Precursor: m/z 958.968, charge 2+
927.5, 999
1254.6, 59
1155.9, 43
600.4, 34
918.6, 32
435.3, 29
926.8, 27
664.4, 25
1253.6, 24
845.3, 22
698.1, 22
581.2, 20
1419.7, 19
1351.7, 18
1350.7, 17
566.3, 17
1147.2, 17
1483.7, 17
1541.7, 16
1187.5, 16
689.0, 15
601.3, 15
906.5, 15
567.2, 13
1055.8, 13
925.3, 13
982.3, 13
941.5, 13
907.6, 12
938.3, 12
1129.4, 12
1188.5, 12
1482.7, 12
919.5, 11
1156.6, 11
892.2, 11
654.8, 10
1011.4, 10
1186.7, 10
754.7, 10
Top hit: [TMT6plex]-M[Oxidation]ATDFAENELDLFR (confidence 90%)
Modifications: a TMT 6/10/11-plex tag on the N-terminus and oxidation on M1
Elemental formula: C81[13C]4H130N19[15N]O28S
Calculated monoisotopic mass: 1915.9189 Da
Explained intensity: 9%
Cleavages seen: 3 of 13
Source protein: Non-structural maintenance of chromosomes element 1 homolog (NSMCE1, Q8WV22)
Taxon: Homo sapiens
Measured neutral mass: 1915.921 Da
Assigned peaks:
927.5, 999 (unassigned)
1254.6, 59 (b9)
1155.9, 43 (unassigned)
600.4, 34 (unassigned)
918.6, 32 (unassigned)
435.3, 29 (y3)
926.8, 27 (unassigned)
664.4, 25 (b4)
1253.6, 24 (y10)
845.3, 22 (unassigned)
698.1, 22 (unassigned)
581.2, 20 (unassigned)
1419.7, 19 (unassigned)
1351.7, 18 (unassigned)
1350.7, 17 (unassigned)
566.3, 17 (unassigned)
1147.2, 17 (unassigned)
1483.7, 17 (unassigned)
1541.7, 16 (unassigned)
1187.5, 16 (unassigned)
689.0, 15 (unassigned)
601.3, 15 (unassigned)
906.5, 15 (unassigned)
567.2, 13 (unassigned)
1055.8, 13 (unassigned)
925.3, 13 (unassigned)
982.3, 13 (unassigned)
941.5, 13 (unassigned)
907.6, 12 (unassigned)
938.3, 12 (unassigned)
1129.4, 12 (unassigned)
1188.5, 12 (unassigned)
1482.7, 12 (b11)
919.5, 11 (unassigned)
1156.6, 11 (unassigned)
892.2, 11 (unassigned)
654.8, 10 (unassigned)
1011.4, 10 (unassigned)
1186.7, 10 (unassigned)
754.7, 10 (unassigned)

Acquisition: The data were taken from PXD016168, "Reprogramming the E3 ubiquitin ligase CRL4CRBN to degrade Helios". Sample from Homo sapiens. Experimental condition: run type: fraction series; strain: Jurkat; material: cells; health: T-cell acute lymphoblastic leukemia cell line; time: 4 hours; tmt channels: vehicle (DMSO) x3, ALV1 1 µM, ALV2 1 µM; fraction: 23. The peptides result from digestion with trypsin. The instrument was Orbitrap Fusion Lumos, and the fragmentation method was CID. Fragment m/z values are accurate only to about 0.5.